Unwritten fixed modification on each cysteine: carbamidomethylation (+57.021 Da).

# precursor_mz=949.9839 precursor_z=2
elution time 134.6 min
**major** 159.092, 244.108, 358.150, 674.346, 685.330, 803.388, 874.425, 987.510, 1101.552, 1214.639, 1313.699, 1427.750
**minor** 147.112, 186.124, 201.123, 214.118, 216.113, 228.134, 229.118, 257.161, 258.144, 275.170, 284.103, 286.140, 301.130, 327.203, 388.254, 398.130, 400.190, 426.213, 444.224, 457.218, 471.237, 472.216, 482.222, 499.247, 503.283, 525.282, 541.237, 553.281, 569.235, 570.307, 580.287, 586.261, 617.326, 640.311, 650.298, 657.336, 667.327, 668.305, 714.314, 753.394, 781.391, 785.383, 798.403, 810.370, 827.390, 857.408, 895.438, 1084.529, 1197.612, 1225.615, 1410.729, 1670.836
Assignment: DLGWNVINLAEGNDLQK [very high]
PTMs: none
Elemental formula: C83H131N23O28
Calculated monoisotopic mass: 1897.9534 Da
Error: -0.1 ppm
Intensity explained: 86%
Bonds covered: 15 of 16
Protein's organism: Bdellovibrio bacteriovorus
Precursor neutral mass: 1897.953 Da
Stretches of unproven order: D1-L2
Peak labels: {"147.112": "y1", "159.092": "Imm-W", "186.124": "internal NV-CO", "201.123": "a2", "214.118": "internal NV", "216.113": "internal GW-CO", "228.134": "internal IN", "229.118": "b2", "244.108": "internal GW", "257.161": "y2-H2O", "258.144": "a3", "275.170": "y2", "286.140": "b3", "301.130": "internal WN", "327.203": "internal NVI", "358.150": "internal GWN", "388.254": "y3", "444.224": "a4", "457.218": "internal GWNV", "471.237": "internal LGWN", "472.216": "b4", "503.283": "y4", "569.235": "b5-NH3", "586.261": "b5", "617.326": "y5", "657.336": "a6", "668.305": "b6-NH3", "674.346": "y6", "685.330": "b6", "781.391": "b7-NH3", "785.383": "y7-H2O", "803.388": "y7", "857.408": "y8-NH3", "874.425": "y8", "895.438": "b8-NH3", "987.510": "y9", "1084.529": "y10-NH3", "1101.552": "y10", "1197.612": "y11-NH3", "1214.639": "y11", "1225.615": "b11", "1313.699": "y12", "1410.729": "y13-NH3", "1427.750": "y13", "1670.836": "y15"}

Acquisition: Recorded for this sample: organism: Bdellovibrio bacteriovorus; material: cells; extract: whole cell extract; method: Q Exactive, HCD, 120 min gradient. The sample was digested using trypsin. The method of fragmentation was HCD.